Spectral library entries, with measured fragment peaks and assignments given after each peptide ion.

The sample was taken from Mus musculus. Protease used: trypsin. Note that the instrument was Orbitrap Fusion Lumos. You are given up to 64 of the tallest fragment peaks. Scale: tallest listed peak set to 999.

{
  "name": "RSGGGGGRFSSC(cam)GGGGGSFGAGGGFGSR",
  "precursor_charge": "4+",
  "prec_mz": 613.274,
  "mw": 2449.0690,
  "peakList": [[2432.084,97],[1814.787,40],[1785.784,46],[1742.749,709,"b20"],[1724.739,105,"b20-H2O"],[1714.758,111,"a20"],[1667.713,27,"b19-H2O"],[1659.724,60],[1657.731,208],[1639.723,174],[1538.659,999,"b18"],[1536.686,32],[1520.647,699,"b18-H2O"],[1502.632,38],[1451.625,436,"b17"],[1437.635,55],[1423.629,43,"a17"],[1394.606,216,"b16"],[1337.580,152,"b15"],[1280.559,109,"b14"],[1206.585,28],[1166.520,53,"b12"],[1015.511,123],[964.461,52],[919.450,27,"b10"],[912.438,64,"y10"],[907.407,28,"b21^2"],[886.467,59],[843.361,106,"b19^2"],[842.514,282],[771.321,51],[765.368,415,"y9"],[756.327,98],[755.835,205],[747.335,31],[708.346,169,"y8"],[702.392,29],[637.309,737,"y7"],[580.287,231,"y6"],[523.266,114,"y5"],[513.561,36,"b18^3"],[507.891,29],[507.552,28],[504.237,28],[471.295,147],[466.242,88,"y4"],[445.251,116],[444.248,47],[385.091,263],[357.068,306],[356.072,97],[355.071,43],[319.175,83,"y3"],[301.117,26],[300.060,34],[215.140,33],[213.160,53],[205.098,31,"int(FG)"],[187.145,36],[185.166,86],[175.120,28,"y1"],[129.103,26],[129.067,27,"int(GA)"],[120.082,360,"imm F"]]
}
Confidence in the match: very strong